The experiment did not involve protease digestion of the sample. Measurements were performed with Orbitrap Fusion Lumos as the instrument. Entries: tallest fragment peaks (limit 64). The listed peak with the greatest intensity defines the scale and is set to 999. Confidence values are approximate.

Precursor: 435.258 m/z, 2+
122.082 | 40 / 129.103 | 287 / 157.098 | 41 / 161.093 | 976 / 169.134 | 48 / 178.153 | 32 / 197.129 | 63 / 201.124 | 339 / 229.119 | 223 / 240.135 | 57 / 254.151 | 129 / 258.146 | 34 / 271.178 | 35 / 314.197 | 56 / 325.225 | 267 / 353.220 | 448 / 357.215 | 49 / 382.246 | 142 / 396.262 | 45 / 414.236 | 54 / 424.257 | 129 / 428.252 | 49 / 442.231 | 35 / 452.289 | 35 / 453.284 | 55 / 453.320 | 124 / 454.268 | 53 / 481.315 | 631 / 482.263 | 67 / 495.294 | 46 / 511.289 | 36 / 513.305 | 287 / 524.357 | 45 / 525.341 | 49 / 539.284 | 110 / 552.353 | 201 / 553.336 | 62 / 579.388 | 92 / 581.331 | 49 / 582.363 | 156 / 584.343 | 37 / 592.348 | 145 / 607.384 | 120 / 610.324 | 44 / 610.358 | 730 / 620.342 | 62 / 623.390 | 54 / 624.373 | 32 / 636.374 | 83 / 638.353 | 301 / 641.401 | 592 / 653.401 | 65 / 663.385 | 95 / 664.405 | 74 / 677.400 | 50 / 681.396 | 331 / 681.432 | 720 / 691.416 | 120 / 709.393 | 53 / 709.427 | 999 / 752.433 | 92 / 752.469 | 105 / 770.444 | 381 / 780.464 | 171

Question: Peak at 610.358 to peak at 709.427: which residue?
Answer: Between the peaks lies a gap of 99.069, matching valine (V), for which the residue mass is 99.068.

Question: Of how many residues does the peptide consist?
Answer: 9 amino acid residues.

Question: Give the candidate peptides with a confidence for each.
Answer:
1. VEKPVGVAA (almost certain)

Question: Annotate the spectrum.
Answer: 709.427: b7 | 161.093: y2 | 610.358: b6 | 681.432: a7 | 641.401: y7 | 353.220: internal-PVGV | 770.444: y8 | 201.124: a2 | 513.305: y6 | 129.103: internal-VG-28 | 325.225: internal-KPV | 229.119: b2 | 780.464: b8 | 582.363: a6 | 592.348: b6-18 | 382.246: internal-KPVG | 254.151: internal-PVG | 424.257: internal-PVGVA | 691.416: b7-18 | 752.469: a8 | 752.433: y8-18 | 197.129: internal-PV | 553.336: b5 | 240.135: internal-EK-18 | 454.268: b4 | 525.341: a5 | 357.215: b3 | 169.134: internal-PV-28 | 157.098: internal-VG | 258.146: internal-EK | 624.373: y7-17